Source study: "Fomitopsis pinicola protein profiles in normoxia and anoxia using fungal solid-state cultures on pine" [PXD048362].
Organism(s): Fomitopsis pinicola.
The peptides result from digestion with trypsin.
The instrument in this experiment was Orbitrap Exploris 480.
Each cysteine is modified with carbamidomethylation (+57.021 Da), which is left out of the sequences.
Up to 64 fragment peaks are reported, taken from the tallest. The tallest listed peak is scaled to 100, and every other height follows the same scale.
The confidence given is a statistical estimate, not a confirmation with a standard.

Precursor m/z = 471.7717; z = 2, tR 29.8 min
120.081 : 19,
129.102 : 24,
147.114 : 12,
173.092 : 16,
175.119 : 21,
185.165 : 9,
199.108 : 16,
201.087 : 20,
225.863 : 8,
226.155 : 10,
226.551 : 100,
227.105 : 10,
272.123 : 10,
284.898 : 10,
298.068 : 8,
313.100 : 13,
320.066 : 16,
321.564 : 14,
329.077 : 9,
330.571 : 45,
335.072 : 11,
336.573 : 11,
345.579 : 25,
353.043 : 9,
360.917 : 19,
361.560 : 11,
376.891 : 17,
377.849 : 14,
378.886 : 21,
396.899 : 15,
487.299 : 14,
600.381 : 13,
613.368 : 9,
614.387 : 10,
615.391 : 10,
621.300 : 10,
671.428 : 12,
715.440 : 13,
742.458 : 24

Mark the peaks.
| m/z | ion |
|---|---|
| 175.119 | y1 |
| 487.299 | y4 |
| 600.381 | y5 |
| 742.458 | y7 |
| 201.087 | b2 |
| 272.123 | b3 |
| 173.092 | a2 |

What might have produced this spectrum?
AEAAIAQLR
Probability: 99%